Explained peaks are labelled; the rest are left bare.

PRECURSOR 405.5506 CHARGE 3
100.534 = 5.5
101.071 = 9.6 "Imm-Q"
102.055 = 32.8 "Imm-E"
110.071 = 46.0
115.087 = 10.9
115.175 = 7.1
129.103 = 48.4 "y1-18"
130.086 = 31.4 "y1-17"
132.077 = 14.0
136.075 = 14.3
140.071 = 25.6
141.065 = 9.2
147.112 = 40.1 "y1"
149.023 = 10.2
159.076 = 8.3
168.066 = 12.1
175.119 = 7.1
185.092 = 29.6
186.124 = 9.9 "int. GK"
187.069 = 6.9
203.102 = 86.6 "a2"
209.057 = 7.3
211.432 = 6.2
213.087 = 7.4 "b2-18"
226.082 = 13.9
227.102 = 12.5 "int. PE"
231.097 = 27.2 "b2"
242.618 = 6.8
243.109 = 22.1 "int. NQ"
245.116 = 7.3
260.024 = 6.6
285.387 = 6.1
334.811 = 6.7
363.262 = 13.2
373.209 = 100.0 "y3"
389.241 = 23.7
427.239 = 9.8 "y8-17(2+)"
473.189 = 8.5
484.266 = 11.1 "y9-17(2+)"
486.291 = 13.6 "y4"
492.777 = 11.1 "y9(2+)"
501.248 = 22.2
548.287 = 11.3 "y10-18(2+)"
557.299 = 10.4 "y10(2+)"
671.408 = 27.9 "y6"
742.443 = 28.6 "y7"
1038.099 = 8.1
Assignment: TENQAGKIPEK, probability 99%
Elemental formula: C51H87N15O19; Error: -0.2 ppm; Share of listed intensity explained: 62%; Cleavages seen: 7 of 10; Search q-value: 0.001; Precursor neutral mass: 1213.630 Da; Stretches of unproven order: N3-Q4, G6-K7, P9-E10

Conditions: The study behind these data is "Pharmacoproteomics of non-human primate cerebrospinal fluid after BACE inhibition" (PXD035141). The sample was obtained from Macaca mulatta. Digestion enzyme: trypsin. The measurements used Q Exactive as the mass spectrometer and HCD for fragmentation.